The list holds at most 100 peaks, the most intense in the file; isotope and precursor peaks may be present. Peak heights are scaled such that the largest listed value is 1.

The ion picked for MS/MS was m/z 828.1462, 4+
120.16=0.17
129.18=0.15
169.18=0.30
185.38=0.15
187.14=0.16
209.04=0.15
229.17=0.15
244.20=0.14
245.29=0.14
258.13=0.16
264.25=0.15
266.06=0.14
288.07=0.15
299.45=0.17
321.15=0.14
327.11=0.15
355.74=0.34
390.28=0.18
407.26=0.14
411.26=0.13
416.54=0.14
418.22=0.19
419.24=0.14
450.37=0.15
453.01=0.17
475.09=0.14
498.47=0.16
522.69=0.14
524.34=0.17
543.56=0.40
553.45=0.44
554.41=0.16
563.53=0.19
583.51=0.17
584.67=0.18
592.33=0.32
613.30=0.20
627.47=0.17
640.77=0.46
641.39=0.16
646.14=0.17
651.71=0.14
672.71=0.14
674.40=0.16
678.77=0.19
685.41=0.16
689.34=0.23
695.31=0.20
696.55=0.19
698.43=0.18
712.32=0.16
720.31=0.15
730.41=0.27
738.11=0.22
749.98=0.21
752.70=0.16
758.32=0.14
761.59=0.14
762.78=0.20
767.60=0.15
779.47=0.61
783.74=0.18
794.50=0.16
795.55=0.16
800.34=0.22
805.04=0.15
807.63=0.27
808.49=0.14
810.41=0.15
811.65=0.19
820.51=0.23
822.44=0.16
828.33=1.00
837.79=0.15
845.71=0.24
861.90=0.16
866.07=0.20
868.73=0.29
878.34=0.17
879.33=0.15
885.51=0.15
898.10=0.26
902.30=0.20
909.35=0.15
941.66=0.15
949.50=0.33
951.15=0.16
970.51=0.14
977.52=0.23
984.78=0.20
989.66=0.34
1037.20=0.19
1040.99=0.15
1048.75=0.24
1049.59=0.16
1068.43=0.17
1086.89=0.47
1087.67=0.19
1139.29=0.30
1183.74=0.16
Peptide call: YPLC(+57.02)SADAAVSTT(+79.97)PPGS(+79.97)PPPPPPLPEPPVLK
Estimated confidence: 50%
Other possibilities: YPLC(+57.02)SADAAVS(+79.97)TTPPGS(+79.97)PPPPPPLPEPPVLK, 15%; YPLC(+57.02)SADAAVST(+79.97)TPPGS(+79.97)PPPPPPLPEPPVLK, 10%; YPLC(+57.02)SADAAVS(+79.97)TT(+79.97)PPGSPPPPPPLPEPPVLK, 10%
The doubt is over which residue is modified.
Protein's organism: Homo sapiens
Assigned peaks (first sequence): 779.47 y7, 1086.89 y10, 553.45 y5, 989.66 y9, 949.50 b9, 1048.75 b10, 878.34 b8, 1183.74 y11, 674.40 b6-H2O, 1049.59 b10 iso1, 554.41 y5 iso1, 129.18 y1-H2O, 761.59 y7-H2O

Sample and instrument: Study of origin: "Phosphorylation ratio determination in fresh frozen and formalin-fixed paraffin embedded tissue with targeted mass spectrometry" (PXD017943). organism=Homo sapiens. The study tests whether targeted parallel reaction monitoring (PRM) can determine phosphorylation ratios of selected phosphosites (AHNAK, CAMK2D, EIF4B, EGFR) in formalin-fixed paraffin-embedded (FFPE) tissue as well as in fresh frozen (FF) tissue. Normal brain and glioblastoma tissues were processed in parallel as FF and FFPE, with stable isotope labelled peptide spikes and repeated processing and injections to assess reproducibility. Sample conditions: material: formalin-fixed paraffin-embedded brain tissue; clinical group: glioblastoma multiforme. Spectra from Orbitrap Fusion Lumos. Fragment masses are of low resolution, good to about 0.5 m/z.